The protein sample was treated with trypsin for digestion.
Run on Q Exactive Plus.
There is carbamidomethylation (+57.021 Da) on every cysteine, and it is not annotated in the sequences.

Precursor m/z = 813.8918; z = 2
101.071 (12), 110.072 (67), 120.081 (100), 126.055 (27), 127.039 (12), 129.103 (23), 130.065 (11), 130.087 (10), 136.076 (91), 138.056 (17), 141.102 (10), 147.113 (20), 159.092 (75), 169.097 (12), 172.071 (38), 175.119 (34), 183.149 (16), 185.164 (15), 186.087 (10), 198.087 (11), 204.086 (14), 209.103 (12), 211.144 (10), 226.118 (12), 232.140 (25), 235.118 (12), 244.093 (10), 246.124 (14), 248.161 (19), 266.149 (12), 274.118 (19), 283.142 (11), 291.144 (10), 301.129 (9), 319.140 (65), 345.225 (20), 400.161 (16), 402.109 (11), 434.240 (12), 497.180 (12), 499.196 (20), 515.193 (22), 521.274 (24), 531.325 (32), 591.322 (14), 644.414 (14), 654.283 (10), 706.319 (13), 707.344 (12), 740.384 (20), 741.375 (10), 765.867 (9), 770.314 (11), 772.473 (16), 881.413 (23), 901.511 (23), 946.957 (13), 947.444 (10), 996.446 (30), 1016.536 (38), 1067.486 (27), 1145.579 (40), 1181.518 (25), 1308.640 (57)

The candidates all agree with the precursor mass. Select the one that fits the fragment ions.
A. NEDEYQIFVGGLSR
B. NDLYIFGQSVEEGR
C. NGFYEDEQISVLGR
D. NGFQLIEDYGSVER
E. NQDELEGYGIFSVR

NGFYEDEQISVLGR (C). Match counts for b and y ions: 2 for A, 2 for B, 12 for C, 5 for D and 1 for E.

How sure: almost certain
Peak annotations: 101.071 -> immonium Q, 120.081 -> immonium F, 136.076 -> immonium Y, 172.071 -> b2, 175.119 -> y1, 232.140 -> y2, 291.144 -> a3, 301.129 -> b3-H2O, 319.140 -> b3, 345.225 -> y3, 531.325 -> y5, 644.414 -> y6, 772.473 -> y7, 901.511 -> y8, 1016.536 -> y9, 1145.579 -> y10, 1308.640 -> y11
Probable co-eluting peptide: GDSWNADSSWSWTK/2 at m/z 813.84, with 147.113 -> y1, 248.161 -> y2, 434.240 -> y3, 521.274 -> y4, 881.413 -> y7, 996.446 -> y8, 1067.486 -> y9, 1181.518 -> y10